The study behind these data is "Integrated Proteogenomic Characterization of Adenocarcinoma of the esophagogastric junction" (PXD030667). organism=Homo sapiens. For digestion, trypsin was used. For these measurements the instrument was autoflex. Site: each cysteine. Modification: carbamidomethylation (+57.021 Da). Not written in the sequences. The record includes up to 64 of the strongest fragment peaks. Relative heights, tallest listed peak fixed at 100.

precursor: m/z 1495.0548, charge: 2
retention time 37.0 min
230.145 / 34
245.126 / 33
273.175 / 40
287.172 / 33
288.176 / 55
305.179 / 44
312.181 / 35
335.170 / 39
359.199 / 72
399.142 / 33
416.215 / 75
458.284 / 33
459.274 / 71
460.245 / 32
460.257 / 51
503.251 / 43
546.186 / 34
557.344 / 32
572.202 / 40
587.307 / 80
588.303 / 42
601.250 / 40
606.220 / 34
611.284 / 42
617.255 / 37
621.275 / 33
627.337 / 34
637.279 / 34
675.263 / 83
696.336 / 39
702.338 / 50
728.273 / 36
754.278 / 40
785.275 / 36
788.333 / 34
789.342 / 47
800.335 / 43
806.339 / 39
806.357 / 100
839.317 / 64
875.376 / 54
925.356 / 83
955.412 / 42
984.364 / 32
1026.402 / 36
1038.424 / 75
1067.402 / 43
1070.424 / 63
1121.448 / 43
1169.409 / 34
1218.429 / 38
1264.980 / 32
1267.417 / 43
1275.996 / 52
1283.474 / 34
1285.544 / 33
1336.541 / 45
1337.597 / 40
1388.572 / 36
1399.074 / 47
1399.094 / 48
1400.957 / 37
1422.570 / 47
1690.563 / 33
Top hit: SISQSSTDSYSSAASYTDS[Phospho]S[Phospho]DDEVSPR
Match probability: 15%
Also possible: SISQSSTDSYSSAAS[Phospho]YTDSS[Phospho]DDEVSPR - 15%; SISQSSTDSYSSAASYT[Phospho]DSS[Phospho]DDEVSPR - 10%; SISQSSTDSYSSAAS[Phospho]YTDS[Phospho]SDDEVSPR - 10%
Localization is not certain.
Fragment ions (best match): 359.199 y3 +SPR, 587.307 y5 +EV, 702.338 y6 +D, 984.364 y8 +S[Phospho]D, 416.215 b4, 503.251 b5 +S, 806.357 b8 +STD, 800.335 y7-NH3, 788.333 b8-H2O, 789.342 b8-NH3, 875.376 b9-H2O, 1038.424 b10-H2O